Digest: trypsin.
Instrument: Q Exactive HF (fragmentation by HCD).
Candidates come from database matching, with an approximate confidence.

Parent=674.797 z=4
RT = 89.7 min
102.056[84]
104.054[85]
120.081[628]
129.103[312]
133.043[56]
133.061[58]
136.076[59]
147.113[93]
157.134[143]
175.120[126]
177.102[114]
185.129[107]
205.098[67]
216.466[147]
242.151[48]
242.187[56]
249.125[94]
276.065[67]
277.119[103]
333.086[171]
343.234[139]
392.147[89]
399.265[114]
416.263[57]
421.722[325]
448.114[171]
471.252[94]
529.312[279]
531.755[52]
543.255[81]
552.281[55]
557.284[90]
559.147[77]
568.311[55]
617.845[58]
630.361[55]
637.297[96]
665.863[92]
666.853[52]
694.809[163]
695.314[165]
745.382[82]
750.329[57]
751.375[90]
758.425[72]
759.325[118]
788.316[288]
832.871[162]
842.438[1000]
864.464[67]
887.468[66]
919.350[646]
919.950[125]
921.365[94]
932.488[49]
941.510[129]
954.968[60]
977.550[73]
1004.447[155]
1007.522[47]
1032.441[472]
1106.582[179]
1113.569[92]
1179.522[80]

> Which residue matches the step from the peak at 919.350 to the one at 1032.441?
The residue matching the gap of 113.091 is leucine or isoleucine (L/I), residue mass 113.084.

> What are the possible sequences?
DSAQRDDMIFEDC[Carbamidomethyl]GDVPSEPKER
Posterior probability: 0.99

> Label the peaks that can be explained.
Imm-E (102.06), Imm-M (104.05), Imm-F (120.08), Imm-C(cam) (133.04), y1 (175.12), internal FE-CO (249.13), internal DC[Carbamidomethyl] (276.07), internal FE (277.12), internal DC[Carbamidomethyl]G (333.09), internal FED (392.15), y7 2+ (421.72), internal DC[Carbamidomethyl]GD (448.11), y8 2+ (471.25), y4 (529.31), y10 2+ (557.28), y11 2+ (637.30), y12 2+ (694.81), y12 2+ isotope (695.31), y6 (745.38), y13-H2O 2+ (750.33), y13 2+ (759.33), b7 (788.32), y14 2+ (832.87), y7 (842.44), b8 (919.35), y8 (941.51), a9 (1004.45), b9 (1032.44), y10 (1113.57), b10 (1179.52)

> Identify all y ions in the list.
y1, y4, y6, y7, y8, y10, y11, y12, y13 and y14.

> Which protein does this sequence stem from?
Sodium/potassium-transporting ATPase subunit beta-1 (ATP1B1, P05026), residues 114 to 136.

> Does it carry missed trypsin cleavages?
2; cleavage was missed after R5 and K21.